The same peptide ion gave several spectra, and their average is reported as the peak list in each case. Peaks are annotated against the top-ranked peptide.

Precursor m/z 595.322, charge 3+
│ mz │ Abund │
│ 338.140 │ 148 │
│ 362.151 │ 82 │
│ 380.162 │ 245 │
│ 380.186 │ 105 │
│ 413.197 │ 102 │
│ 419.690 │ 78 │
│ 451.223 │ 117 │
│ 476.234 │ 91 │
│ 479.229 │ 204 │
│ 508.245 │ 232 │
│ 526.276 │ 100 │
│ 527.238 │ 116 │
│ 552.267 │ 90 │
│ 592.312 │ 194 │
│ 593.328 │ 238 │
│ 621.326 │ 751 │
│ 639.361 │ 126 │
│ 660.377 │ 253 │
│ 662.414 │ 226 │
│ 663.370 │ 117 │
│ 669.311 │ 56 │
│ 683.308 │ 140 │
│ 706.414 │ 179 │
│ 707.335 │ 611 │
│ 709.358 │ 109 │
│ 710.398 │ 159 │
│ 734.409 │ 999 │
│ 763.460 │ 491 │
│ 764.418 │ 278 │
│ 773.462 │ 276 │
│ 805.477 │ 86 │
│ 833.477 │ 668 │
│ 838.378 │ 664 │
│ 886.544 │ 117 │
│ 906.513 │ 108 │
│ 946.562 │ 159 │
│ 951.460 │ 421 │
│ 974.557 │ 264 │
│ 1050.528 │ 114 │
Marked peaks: b3 at 338.140, y3-H2O at 362.151, y3 at 380.162, internal HEL at 380.186, y7 2+ at 419.690, b4 at 451.223, y8 2+ at 476.234, y4 at 479.229, b5 at 508.245, y5 at 592.312, a6 at 593.328, b6 at 621.326, a7 at 706.414, y6 at 707.335, b7 at 734.409, a8 at 805.477, b8 at 833.477, y7 at 838.378, b9 at 946.562, y8 at 951.460, y9 at 1050.528
Match: AHELGLLVLMDIVHSH
Probability: 99%
Other candidates: nothing close
Cleavages seen: 11 of 15

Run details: Species: Zea mays. Fragmentation | CID.